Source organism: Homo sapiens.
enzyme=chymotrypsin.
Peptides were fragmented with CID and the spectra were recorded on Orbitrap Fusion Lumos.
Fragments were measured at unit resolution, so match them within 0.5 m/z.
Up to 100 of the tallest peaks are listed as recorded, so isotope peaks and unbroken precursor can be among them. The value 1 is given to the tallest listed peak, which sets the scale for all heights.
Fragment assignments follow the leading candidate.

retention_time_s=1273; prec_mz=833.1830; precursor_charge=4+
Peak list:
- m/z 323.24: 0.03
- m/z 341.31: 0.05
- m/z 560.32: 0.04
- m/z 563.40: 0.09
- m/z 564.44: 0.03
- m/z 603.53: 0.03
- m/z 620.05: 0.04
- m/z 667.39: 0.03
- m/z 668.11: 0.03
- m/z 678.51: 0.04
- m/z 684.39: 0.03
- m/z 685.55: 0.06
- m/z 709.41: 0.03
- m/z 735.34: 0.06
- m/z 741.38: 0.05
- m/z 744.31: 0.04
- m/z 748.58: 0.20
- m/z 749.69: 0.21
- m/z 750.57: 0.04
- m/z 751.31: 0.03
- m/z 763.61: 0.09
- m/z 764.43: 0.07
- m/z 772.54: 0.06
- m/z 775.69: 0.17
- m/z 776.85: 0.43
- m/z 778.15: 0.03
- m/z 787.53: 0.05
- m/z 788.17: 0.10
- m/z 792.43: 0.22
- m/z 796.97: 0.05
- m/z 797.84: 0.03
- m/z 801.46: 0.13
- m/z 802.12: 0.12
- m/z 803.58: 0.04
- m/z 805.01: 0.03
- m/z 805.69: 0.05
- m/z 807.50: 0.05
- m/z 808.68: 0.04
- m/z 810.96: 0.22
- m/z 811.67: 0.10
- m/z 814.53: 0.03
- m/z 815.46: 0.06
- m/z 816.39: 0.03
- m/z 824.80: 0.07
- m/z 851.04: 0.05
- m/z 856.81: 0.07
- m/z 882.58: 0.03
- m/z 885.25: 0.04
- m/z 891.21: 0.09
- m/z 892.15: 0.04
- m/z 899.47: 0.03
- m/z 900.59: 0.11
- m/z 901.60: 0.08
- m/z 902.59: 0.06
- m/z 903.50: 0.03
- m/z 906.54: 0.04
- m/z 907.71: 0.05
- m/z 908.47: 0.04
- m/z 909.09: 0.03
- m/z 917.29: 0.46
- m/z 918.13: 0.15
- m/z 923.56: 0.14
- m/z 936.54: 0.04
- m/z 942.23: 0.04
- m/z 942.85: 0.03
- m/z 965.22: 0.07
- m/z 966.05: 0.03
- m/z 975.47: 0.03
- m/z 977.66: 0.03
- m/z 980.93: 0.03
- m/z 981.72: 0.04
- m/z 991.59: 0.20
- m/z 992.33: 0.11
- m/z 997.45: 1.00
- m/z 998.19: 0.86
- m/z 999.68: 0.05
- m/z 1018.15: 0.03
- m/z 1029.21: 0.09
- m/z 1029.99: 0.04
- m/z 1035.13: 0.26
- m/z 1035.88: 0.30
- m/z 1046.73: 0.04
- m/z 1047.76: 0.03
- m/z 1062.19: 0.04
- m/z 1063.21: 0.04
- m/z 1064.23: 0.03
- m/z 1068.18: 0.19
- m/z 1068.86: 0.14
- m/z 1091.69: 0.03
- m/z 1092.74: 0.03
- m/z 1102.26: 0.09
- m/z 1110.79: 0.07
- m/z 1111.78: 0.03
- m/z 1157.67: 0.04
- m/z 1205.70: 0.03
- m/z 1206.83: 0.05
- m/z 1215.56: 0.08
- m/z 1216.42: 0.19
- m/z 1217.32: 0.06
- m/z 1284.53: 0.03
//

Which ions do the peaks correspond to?
563.40 -> y4; 678.51 -> y5; 807.50 -> y6; 906.54 -> y7; 977.66 -> y8; 1091.69 -> y9; 1205.70 -> y10; 775.69 -> y13²⁺; 917.29 -> y16²⁺; 1215.56 -> y21²⁺; 810.96 -> y21³⁺; 1035.13 -> y27³⁺; 1068.18 -> y28³⁺; 341.31 -> b3; 763.61 -> b7; 900.59 -> b8; 749.69 -> b13²⁺; 891.21 -> b16²⁺; 997.45 -> b9 or y26³⁺; 564.44 -> y4+i; 901.60 -> b8+i

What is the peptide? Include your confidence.
KVLPGMHHPIQMKPADSEKNNAVEDRKLF, 0.99

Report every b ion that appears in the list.
b3, b7, b8, b13 and b16.

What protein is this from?
CUGBP Elav-like family member 1 (CELF1, Q92879), residues 83 to 111.

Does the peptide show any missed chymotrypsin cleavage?
Yes: after L28 (1 in all).